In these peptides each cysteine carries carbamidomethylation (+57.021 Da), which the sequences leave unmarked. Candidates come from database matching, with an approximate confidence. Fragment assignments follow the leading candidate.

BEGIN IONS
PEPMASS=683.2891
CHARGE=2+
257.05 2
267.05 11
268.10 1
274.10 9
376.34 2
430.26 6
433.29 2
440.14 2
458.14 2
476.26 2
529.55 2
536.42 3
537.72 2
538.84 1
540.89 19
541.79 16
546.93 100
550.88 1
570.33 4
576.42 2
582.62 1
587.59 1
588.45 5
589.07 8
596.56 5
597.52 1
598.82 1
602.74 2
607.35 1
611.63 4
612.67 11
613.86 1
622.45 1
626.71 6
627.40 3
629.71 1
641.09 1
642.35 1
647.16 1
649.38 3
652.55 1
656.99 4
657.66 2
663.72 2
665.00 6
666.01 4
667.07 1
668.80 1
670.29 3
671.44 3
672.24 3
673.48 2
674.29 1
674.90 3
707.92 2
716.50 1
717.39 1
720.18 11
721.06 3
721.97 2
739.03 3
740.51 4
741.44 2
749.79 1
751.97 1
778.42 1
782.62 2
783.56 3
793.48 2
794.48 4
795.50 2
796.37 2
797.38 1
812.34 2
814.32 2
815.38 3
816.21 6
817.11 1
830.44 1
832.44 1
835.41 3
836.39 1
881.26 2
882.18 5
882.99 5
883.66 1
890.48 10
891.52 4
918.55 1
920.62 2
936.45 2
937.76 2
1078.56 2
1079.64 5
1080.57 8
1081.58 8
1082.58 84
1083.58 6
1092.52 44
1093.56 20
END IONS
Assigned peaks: {"y4+": 536.42, "y5+": 649.38, "y7+": 835.41, "y9+": 1092.52, "y9++": 546.93, "b2+": 274.10, "b5+": 588.45, "b5-H2O+": 570.33, "y7+ 13C": 836.39, "y9+ 13C": 1093.56}
Candidates:
- LCPCGELCSNR (0.99)
PTMs: only the fixed ones
Formula: C52H88N18O19S3
Calculated monoisotopic mass: 1364.5635 Da
Observed mass: 1364.564 Da
Residues whose order the peaks leave open: L1-C2, P3-C4, C8-R11

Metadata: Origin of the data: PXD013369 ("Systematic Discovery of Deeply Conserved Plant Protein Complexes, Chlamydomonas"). In terms of species, the sample is from Chlamydomonas reinhardtii. Conditions of this sample: run type: fraction series; strain: UTEX 2337 (cell wall-less); material: whole cells; extract: nuclear extract (CelLytic PN kit); method: size exclusion fractionation (BioSep-SEC-s4000), Orbitrap Fusion; fraction: 27. Proteolysis: trypsin. Fragment m/z values are accurate only to about 0.5.